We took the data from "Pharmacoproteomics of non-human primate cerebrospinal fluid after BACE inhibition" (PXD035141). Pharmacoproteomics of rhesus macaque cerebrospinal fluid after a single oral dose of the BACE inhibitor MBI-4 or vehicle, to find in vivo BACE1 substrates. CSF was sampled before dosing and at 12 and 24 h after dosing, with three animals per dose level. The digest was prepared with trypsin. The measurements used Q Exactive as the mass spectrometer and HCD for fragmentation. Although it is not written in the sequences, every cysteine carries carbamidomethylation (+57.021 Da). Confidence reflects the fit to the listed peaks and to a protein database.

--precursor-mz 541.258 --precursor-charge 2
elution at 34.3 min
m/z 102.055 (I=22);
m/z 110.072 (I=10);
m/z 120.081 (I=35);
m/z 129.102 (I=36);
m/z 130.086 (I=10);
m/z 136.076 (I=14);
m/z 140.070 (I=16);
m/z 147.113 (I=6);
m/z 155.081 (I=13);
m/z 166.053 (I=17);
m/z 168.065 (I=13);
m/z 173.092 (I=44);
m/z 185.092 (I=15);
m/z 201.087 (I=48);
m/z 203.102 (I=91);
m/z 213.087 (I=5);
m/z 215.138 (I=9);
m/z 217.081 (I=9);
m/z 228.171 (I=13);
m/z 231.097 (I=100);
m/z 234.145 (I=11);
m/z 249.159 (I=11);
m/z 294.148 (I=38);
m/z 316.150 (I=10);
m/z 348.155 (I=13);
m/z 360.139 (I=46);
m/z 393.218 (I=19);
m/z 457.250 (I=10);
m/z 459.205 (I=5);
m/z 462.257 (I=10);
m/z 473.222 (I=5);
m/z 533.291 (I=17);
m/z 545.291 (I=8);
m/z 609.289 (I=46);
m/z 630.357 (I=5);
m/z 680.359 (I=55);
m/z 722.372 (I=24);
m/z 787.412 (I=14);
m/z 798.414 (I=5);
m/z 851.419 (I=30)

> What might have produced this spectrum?
TEEISEVKM(+15.99), probability 0.99

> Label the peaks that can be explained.
y1+ 166.053
y2+ 294.148
y3+ 393.218
y5+ 609.289
y6+ 722.372
y7+ 851.419
b2+ 231.097
b3+ 360.139
b4+ 473.222
y5-CH4SO+ 545.291
b2-H2O+ 213.087
a2+ 203.102
int SE 217.081
int VK 228.171
int SEV 316.150
int EEIS 459.205
immonium E 102.055

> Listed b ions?
b2, b3 and b4.

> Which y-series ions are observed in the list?
y1, y2, y3, y5, y6 and y7.